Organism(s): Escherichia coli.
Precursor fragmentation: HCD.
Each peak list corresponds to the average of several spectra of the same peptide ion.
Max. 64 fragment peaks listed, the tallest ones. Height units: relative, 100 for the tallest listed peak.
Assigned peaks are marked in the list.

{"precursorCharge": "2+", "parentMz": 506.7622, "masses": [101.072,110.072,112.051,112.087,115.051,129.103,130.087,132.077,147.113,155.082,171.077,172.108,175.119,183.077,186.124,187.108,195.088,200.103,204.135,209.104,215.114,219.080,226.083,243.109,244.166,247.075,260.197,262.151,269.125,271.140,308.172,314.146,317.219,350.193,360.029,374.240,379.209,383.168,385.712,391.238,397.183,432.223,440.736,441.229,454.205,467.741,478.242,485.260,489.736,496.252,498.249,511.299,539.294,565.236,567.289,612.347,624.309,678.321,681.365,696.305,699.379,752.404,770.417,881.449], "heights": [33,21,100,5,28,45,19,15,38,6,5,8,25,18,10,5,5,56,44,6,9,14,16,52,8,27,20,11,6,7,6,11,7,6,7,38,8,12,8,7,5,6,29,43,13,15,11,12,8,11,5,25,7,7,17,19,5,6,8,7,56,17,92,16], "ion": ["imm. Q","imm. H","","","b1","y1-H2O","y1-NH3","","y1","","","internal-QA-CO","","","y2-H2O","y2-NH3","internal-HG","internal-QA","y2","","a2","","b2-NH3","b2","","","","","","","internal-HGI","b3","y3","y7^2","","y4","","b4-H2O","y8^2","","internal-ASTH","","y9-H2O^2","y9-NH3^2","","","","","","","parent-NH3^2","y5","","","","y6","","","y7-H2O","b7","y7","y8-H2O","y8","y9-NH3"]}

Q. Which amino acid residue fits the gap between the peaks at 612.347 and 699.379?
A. A difference of 87.032 is observed; it matches serine (S), residue mass 87.032.

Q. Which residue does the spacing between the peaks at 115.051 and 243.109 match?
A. Observed 128.058, residue mass 128.059, matched to glutamine (Q).

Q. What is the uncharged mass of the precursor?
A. The m/z less the proton mass (1.00728), all multiplied by 2, is 1011.510 Da.

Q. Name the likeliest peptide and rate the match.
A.
#1 [Carbamyl]-AQASTHGIGK: 99%

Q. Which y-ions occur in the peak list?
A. y1, y2, y3, y4, y5, y6, y7 and y8.

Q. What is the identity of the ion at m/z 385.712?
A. The peak at m/z 385.712 belongs to y8^2, i.e. the last 8 residues (ASTHGIGK), charge 2+.